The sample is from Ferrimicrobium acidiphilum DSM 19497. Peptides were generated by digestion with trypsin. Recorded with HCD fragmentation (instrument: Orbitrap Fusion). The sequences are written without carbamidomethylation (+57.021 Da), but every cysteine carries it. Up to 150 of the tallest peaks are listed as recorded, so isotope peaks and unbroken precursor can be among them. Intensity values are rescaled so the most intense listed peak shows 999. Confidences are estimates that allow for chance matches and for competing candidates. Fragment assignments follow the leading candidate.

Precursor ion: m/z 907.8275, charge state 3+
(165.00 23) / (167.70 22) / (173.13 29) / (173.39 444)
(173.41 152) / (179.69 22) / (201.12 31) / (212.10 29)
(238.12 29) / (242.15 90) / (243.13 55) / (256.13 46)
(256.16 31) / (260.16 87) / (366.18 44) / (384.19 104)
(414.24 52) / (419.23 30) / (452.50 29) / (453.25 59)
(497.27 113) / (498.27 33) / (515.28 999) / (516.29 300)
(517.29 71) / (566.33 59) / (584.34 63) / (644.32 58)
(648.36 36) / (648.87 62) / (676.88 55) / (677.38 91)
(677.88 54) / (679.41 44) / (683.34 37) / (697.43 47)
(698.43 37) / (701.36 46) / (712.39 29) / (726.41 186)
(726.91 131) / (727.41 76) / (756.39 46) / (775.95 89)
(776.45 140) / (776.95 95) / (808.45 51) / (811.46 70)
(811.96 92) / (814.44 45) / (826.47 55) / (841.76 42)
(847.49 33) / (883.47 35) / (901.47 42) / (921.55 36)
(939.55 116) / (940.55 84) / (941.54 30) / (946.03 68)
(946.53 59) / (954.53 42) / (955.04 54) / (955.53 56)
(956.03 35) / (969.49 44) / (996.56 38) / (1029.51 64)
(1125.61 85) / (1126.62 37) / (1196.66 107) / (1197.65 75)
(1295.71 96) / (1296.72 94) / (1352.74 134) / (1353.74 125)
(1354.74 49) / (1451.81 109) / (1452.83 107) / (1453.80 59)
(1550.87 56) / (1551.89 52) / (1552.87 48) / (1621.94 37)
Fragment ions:
- y2 +QL, 260.16
- y5 +PGT, 515.28
- y6 +E, 644.32
- y7 +G, 701.36
- y8 +I, 814.44
- y9 +S, 901.47
- y10 +Q, 1029.51
- b2 +SL, 201.12
- b5 +GGV, 414.24
- b7 +GL, 584.34
- b8 +I, 697.43
- b9 +E, 826.47
- b10 +L, 939.55
- b11 +G, 996.56
- b12 +E, 1125.61
- b13 +A, 1196.66
- b14 +V, 1295.71
- b15 +G, 1352.74
- b16 +V, 1451.81
- b17 +V, 1550.87
- b18 +A, 1621.94
- y2-18, 242.15
- y2-17, 243.13
- y5-18, 497.27
- y7-18, 683.34
- y9-18, 883.47
- b6-18, 453.25
- b7-18, 566.33
- b8-18, 679.41
- b9-18, 808.45
- b10-18, 921.55
- a2, 173.13
- int PGT-18, 238.12
- int PGT, 256.13
- int VGV, 256.16
- int PGTQ, 384.19
- y5 M+1, 516.29
- y5 M+2, 517.29
- b10 M+1, 940.55
- b13 M+1, 1197.65
- b14 M+1, 1296.72
- b15 M+1, 1353.74
- b15 M+2, 1354.74
- b17 M+1, 1551.89
Call: SLGGVGLIELGEAVGVVAAQSIGEPGTQL
Chance of being right: 99%
Chemical formula: C119H201N31O41
Error: +0.4 ppm
Intensity explained: 59%
Cleavages seen: 21 of 28
Protein: DNA-directed RNA polymerase subunit beta' (rpoC, A0A0D8FX28)
Position in protein: 975-1003
Protein's organism: Ferrimicrobium acidiphilum
Termini: one end was not made by the enzyme
Order not fixed by the main ion series: S1-L2, G3-V5, G6-L7, P25-T27, Q28-L29